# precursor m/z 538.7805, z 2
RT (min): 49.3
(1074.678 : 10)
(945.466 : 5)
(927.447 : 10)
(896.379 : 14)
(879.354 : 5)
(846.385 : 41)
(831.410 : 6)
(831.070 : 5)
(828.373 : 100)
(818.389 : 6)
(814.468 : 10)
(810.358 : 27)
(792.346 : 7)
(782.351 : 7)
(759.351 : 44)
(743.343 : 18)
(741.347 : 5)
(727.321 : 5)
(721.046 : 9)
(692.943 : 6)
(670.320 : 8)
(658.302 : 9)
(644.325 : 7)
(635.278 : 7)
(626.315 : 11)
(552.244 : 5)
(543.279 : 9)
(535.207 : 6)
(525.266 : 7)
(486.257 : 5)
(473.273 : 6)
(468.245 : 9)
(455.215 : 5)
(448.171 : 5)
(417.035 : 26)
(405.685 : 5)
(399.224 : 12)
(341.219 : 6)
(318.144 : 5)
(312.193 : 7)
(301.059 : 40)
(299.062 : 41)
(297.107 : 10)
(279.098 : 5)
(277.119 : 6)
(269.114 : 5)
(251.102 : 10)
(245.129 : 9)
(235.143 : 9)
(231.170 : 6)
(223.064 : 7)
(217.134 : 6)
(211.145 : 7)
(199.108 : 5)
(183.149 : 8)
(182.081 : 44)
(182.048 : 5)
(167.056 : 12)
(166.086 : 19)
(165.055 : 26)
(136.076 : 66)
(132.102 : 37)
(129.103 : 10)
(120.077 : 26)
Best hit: TPISSGTDSVL, probability 0.98
PTMs: none
Formula: C45H77N11O19
Calculated mass: 1075.5397 Da
Precursor error: +6.2 ppm
Cleavages seen: 9 of 10
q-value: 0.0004
Species: Homo sapiens
Fragment ions: y1 132.102, b2 199.108, y2 231.170, b3 312.193, b4 399.224, b5-H2O 468.245, b5 486.257, b6-H2O 525.266, b6 543.279, b7-H2O 626.315, b7 644.325, b8-H2O 741.347, b8 759.351, a9 818.389, b9-H2O 828.373, b9 846.385, b10-H2O 927.447

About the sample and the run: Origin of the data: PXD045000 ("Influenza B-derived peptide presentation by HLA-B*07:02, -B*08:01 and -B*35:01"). This one is from Homo sapiens. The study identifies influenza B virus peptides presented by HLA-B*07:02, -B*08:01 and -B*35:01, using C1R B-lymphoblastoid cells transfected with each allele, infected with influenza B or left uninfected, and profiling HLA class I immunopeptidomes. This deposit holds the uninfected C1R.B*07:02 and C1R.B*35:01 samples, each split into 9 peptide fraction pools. Conditions of this sample: strain: C1R.B*35:01; material: B-lymphoblastoid cells; genotype: transfected with HLA-B*35:01; treatment: uninfected; extract: HLA class I peptides immunopurified with W6/32 antibody; fraction: pool 5. These peptides were analyzed without prior protease digestion. The mass spectrometer used for acquisition was Q Exactive.